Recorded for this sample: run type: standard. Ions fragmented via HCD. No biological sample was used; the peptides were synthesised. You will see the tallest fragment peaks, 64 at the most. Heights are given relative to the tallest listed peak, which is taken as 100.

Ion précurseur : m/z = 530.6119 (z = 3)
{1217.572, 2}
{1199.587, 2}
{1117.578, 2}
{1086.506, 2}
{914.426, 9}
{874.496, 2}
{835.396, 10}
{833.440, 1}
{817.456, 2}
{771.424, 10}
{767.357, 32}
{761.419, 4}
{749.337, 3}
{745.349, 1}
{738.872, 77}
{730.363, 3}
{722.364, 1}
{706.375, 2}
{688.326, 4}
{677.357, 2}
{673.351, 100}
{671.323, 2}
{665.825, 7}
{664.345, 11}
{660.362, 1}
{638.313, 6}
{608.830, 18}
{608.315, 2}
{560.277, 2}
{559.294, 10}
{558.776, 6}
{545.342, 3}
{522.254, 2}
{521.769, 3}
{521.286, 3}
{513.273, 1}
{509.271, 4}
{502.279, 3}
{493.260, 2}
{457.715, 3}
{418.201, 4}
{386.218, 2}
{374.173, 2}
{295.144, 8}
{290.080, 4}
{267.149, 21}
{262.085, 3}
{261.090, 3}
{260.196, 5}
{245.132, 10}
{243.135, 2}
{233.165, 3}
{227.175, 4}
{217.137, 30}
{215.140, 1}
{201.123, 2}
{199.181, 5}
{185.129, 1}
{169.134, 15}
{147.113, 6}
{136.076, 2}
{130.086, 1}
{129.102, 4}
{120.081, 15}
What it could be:
1. IMEVNELTDRELK (99%)
Modified residues: none
Calculated monoisotopic mass: 1588.8131 Da
Error: +0.5 ppm
Matched intensity: 60%
Cleavages seen: 11 of 12
Observed mass: 1588.814 Da
Identified fragments: 147.113 is y1 | 260.196 is y2 | 545.342 is y4 | 660.362 is y5 | 761.419 is y6 | 874.496 is y7 | 502.279 is y8++ | 1117.578 is y9 | 559.294 is y9++ | 608.830 is y10++ | 673.351 is y11++ | 738.872 is y12++ | 245.132 is b2 | 374.173 is b3 | 665.825 is b11++ | 722.364 is b12++ | 129.102 is y1-H2O | 130.086 is y1-NH3 | 493.260 is y8-H2O++ | 664.345 is y11-H2O++ | 730.363 is y12-NH3++ | 217.137 is a2 | 215.140 is int LT | 243.135 is int EL | 261.090 is int ME